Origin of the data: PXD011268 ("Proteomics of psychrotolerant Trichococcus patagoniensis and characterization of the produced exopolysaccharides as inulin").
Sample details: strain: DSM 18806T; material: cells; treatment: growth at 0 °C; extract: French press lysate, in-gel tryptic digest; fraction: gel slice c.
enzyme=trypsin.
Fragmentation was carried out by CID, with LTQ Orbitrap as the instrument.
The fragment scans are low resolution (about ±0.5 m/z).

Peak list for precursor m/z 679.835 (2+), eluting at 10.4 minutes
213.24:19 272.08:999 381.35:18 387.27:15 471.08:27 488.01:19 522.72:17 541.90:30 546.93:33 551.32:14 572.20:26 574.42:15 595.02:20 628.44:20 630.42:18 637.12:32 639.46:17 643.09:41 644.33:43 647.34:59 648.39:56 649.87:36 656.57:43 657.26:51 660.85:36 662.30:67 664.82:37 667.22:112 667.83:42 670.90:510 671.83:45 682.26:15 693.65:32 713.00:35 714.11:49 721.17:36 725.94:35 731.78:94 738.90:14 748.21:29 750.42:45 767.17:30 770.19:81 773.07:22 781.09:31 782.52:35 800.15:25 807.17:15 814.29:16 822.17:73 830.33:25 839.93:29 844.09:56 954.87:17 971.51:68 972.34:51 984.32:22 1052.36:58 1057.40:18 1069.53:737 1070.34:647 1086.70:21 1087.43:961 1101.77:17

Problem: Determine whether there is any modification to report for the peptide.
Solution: No, nothing to report.

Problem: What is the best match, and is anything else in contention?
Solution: QEEKTDQIDPR
How sure: probable, 90%

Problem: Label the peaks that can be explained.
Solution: 272.08 y2; 670.90 precursor-H2O²⁺; 714.11 b6-NH3; 1069.53 b9-H2O; 1087.43 b9

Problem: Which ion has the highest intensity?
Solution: That's y2 at m/z 272.08, in other words the last 2 residues (PR), charge 1+.

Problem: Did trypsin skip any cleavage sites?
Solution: Missed cleavages: 1; C-terminal to K4.

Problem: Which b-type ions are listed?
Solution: b9.

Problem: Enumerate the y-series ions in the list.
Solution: y2.